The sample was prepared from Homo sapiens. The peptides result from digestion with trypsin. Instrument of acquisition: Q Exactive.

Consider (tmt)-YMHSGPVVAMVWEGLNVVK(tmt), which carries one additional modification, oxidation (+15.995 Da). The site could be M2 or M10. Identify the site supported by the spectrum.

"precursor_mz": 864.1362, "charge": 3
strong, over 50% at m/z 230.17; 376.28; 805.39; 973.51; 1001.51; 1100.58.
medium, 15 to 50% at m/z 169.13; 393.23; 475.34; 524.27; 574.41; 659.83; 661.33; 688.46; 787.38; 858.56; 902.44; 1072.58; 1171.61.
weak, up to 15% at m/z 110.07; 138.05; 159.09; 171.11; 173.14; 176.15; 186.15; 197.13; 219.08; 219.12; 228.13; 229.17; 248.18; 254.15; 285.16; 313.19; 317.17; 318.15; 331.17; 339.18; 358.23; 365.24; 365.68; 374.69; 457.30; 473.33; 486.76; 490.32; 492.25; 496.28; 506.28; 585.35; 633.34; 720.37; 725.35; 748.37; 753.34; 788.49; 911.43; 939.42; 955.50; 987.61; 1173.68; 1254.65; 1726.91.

The modification is located at M10, i.e. (tmt)-YMHSGPVVAM(ox)VWEGLNVVK(tmt). b5 at 805.39, b7 at 1001.51 and b8 at 1100.58 will fit M10 but will not fit M2.

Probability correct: 99%
Matched peaks:
H immonium: 110.07
W immonium: 159.09
PV-CO internal: 169.13
PV internal: 197.13
AM(ox) internal: 219.08
LN internal: 228.13
cleaved tag: 230.17
GPV internal: 254.15
GLN internal: 285.16
NVV internal: 313.19
VAM(ox) internal: 318.15
b3++: 331.17
a1: 365.24
b4-H2O++: 365.68
b4++: 374.69
y1: 376.28
b1: 393.23
y2: 475.34
b7-H2O++: 492.25
a2: 496.28
b2: 524.27
y3: 574.41
a3: 633.34
b10++: 659.83
b3: 661.33
y4: 688.46
a4: 720.37
b4: 748.37
b5-H2O: 787.38
b5: 805.39
y6: 858.56
b6: 902.44
a7: 973.51
y7: 987.61
b7: 1001.51
a8: 1072.58
b8: 1100.58
b9: 1171.61
y8: 1173.68
b10-CH4SO: 1254.65